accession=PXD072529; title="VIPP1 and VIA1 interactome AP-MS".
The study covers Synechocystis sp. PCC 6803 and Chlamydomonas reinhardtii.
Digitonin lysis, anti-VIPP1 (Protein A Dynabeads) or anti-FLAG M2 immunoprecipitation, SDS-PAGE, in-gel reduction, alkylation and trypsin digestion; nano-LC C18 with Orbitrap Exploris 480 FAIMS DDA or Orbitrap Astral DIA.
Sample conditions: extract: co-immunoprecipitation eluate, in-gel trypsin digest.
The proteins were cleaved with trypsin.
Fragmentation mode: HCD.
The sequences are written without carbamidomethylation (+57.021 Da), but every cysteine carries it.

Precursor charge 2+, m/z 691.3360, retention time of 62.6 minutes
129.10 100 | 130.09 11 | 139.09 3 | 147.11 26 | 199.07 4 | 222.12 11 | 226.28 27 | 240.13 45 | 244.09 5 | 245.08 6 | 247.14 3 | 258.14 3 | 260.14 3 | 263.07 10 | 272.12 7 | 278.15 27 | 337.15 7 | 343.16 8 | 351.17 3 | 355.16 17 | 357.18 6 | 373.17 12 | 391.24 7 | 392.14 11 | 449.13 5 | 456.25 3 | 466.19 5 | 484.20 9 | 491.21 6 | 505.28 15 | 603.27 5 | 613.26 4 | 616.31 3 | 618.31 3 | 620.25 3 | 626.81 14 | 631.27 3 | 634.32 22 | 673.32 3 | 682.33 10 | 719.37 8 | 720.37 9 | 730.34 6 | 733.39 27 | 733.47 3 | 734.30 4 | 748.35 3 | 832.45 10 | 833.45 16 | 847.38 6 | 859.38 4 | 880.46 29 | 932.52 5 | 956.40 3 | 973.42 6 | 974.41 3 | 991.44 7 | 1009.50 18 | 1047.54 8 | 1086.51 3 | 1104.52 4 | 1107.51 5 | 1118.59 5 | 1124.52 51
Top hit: EKDEFVENIMK
Assignment confidence: 0.99
Modifications: none; Calculated monoisotopic mass: 1380.6595 Da; Error: -1.5 ppm; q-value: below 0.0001; From protein: glutamate--tRNA ligase (CHLRE_11g467547v5, A8JF35); Residues: 280-290; Protein's organism: Chlamydomonas reinhardtii; Order not shown by the fragments: none
Assigned peaks: y1 at 147.11; y2 at 278.15; y3 at 391.24; y4 at 505.28; y5 at 634.32; y6 at 733.39; y7 at 880.46; y8 at 1009.50; y9 at 1124.52; y10(2+) at 626.81; b2 at 258.14; b3 at 373.17; b6 at 748.35; b8 at 991.44; b9 at 1104.52; y1-18 at 129.10; y1-17 at 130.09; y2-18 at 260.14; y5-18 at 616.31; b2-18 at 240.13; b3-18 at 355.16; b4-18 at 484.20; b5-18 at 631.27; b6-18 at 730.34; b7-18 at 859.38; b8-18 at 973.42; b8-17 at 974.41; b9-18 at 1086.51; parent-18(2+) at 682.33; internal EN at 244.09; internal DE at 245.08; internal FV at 247.14; internal VEN at 343.16; internal ENI at 357.18; internal DEF at 392.14; internal VENI at 456.25; internal DEFV at 491.21